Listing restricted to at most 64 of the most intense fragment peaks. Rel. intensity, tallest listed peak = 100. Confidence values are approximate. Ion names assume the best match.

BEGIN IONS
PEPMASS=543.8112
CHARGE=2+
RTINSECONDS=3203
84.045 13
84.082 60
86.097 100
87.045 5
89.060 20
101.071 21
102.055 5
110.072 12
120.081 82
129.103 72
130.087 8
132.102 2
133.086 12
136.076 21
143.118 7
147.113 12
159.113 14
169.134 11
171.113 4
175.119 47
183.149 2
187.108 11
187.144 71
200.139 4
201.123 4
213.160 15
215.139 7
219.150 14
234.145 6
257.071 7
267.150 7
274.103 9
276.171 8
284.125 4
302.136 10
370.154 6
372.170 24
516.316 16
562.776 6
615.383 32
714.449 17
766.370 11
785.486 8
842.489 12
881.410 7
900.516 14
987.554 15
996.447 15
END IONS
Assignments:
* 175.119 = y1 +R
* 516.316 = y4 +LID
* 615.383 = y5 +V
* 714.449 = y6 +V
* 785.486 = y7 +A
* 900.516 = y8 +D
* 987.554 = y9 +S
* 187.108 = b2 +VS
* 302.136 = b3 +D
* 284.125 = b3-H2O
* 159.113 = a2
* 274.103 = int. SDA
* 86.097 = imm. L/I
Possible identities:
#1 VSDAVVLIDR: 99%
Molecular formula: C47H83N13O16 | Calculated monoisotopic mass: 1085.6081 Da | Mass error: -0.2 ppm | Bonds covered: 7 of 9 | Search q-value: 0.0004 | Measured neutral mass: 1085.608 Da | Residues the ladder does not order: L7-D9

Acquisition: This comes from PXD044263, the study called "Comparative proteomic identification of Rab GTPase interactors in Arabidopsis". This sample is of Arabidopsis thaliana origin. Sample conditions: strain: Col-0; material: roots; treatment: naphthyl acetic acid; dose: 5 µM; time: 3 days after treatment (17 days growth); medium: 0.3x Murashige and Skoog, 1% sucrose, liquid; extract: anti-GFP co-immunoprecipitation of crosslinked microsomes. Peptides were generated by digestion with trypsin. MS used: Q Exactive.